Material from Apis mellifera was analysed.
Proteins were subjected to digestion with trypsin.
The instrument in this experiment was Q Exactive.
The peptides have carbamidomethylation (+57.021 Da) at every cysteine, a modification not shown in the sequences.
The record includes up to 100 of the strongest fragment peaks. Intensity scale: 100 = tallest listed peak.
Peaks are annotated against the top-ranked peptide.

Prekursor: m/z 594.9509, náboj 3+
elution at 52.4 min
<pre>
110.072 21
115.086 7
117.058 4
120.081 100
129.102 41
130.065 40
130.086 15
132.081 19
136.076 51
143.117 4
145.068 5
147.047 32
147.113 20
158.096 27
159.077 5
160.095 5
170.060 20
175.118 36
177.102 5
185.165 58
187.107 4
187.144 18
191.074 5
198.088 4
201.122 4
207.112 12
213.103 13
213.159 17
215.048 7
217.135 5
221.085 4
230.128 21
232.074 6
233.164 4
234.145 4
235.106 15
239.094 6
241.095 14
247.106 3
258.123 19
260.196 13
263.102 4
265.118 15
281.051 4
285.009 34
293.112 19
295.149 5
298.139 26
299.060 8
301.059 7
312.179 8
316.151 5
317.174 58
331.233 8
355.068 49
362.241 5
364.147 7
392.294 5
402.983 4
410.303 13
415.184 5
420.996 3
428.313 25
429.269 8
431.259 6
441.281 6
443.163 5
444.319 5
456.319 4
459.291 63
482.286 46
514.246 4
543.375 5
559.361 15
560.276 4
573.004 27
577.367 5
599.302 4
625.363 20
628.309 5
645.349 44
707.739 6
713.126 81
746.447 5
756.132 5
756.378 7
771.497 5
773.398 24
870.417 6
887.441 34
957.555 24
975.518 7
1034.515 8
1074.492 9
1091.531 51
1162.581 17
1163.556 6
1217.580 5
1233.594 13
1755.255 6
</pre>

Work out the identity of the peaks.
175.118 y1, 312.179 y2, 482.286 y4, 645.349 y5, 773.398 y6, 887.441 y7, 1034.515 y8, 1091.531 y9, 1162.581 y10, 1233.594 y11, 258.123 b2, 295.149 y2-NH3, 628.309 y5-NH3, 756.378 y6-NH3, 870.417 y7-NH3, 1074.492 y9-NH3, 230.128 a2, 364.147 int. AYE, 110.072 imm. H, 120.081 imm. F, 136.076 imm. Y

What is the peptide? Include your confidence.
1. WAYEAAGFNQYGLHR [confident]